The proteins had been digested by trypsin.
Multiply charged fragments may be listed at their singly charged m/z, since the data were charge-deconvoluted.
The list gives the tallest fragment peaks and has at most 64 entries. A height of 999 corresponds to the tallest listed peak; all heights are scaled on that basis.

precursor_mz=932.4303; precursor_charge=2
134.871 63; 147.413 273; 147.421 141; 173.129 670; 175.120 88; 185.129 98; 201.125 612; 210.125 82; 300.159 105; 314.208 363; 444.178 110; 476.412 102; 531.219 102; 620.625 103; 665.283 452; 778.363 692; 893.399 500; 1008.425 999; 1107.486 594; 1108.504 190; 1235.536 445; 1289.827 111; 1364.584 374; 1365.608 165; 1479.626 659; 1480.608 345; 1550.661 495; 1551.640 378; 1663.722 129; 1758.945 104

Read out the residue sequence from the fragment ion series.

The precursor's neutral mass is 1862.846 Da, given m/z 932.4303 and charge 2+.

y series, read from the C-terminus, starting from water plus a proton (19.018):
y1 175.120: +156.102 = R
y(n) 665.283: +490.163 = an unread stretch
y(n) 778.363: +113.080 = L/I
y(n) 893.399: +115.036 = D
y(n) 1008.425: +115.026 = D
y(n) 1107.486: +99.061 = V
y(n) 1235.536: +128.050 = Q
y(n) 1364.584: +129.048 = E
y(n) 1479.626: +115.042 = D
y(n) 1550.661: +71.035 = A
MH+ minus the last y ion: 313.19 = an unread stretch

b series, read from the N-terminus, starting from a proton (1.007):
b2 201.125: +200.118 = a mass that would fit L/I + S, or T + V
b3 314.208: +113.083 = L/I

Partial sequence: [200.118]LADEQVDDL[490.163]R. L = Leu or Ile.

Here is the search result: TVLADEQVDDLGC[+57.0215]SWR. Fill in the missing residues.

TV weighs 200.116, for the gap of 200.118.
GC[+57.0215]SW weighs 490.163, for the gap of 490.163.
Whole peptide: calculated 1862.847 Da, measured 1862.846.

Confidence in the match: 99%
Assigned peaks: 175.120: y1, 665.283: y5, 778.363: y6, 893.399: y7, 1008.425: y8, 1107.486: y9, 1235.536: y10, 1364.584: y11, 1479.626: y12, 1550.661: y13, 1663.722: y14, 201.125: b2, 314.208: b3, 173.129: a2, 185.129: int. LA, 300.159: int. LAD